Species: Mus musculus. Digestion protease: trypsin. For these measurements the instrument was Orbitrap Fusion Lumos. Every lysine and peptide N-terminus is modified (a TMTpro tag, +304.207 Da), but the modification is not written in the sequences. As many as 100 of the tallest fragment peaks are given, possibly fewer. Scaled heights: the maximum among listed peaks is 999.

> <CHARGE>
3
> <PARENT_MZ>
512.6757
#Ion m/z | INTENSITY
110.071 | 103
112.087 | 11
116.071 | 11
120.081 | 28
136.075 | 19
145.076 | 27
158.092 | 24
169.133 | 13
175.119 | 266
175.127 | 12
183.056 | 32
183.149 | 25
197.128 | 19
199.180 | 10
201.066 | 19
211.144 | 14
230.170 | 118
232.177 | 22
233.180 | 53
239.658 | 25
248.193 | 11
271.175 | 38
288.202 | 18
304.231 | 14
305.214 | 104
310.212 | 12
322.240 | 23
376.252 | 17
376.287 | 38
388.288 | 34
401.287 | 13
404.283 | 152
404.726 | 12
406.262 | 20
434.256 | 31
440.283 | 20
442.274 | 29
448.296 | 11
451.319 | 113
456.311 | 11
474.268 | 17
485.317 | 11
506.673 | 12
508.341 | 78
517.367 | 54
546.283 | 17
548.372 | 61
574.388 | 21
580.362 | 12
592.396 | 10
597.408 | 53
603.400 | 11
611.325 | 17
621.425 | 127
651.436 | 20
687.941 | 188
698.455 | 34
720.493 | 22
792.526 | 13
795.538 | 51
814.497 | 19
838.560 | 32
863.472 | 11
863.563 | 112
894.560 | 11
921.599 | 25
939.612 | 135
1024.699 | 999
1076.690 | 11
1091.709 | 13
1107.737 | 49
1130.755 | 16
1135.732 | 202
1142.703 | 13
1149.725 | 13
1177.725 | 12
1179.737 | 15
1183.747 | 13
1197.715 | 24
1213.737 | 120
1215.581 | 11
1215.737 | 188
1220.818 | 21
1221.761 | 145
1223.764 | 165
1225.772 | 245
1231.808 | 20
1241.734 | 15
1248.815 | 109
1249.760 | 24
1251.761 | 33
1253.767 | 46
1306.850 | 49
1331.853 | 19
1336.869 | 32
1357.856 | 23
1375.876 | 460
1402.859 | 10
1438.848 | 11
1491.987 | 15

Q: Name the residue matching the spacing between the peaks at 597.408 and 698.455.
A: A residue mass of 101.048, that of threonine (T), matches the observed gap of 101.047.

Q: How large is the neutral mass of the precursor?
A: By the relation M = (m/z − 1.00728) × 3, M is 1535.005 Da.

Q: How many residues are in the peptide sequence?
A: It contains 8 residues.

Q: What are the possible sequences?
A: TKTPVLIR, probability 99%

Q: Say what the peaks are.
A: 112.087 [immonium R-17] | 158.092 [y1-17] | 175.119 [y1] | 271.175 [y2-17] | 288.202 [y2] | 305.214 [whole tag] | 401.287 [y3] | 406.262 [b1] | 506.673 [precursor-18^3] | 597.408 [y5] | 698.455 [y6] | 838.560 [b2] | 921.599 [b3-18] | 939.612 [b3] | 1107.737 [a5] | 1130.755 [y7] | 1135.732 [b5] | 1220.818 [a6] | 1248.815 [b6]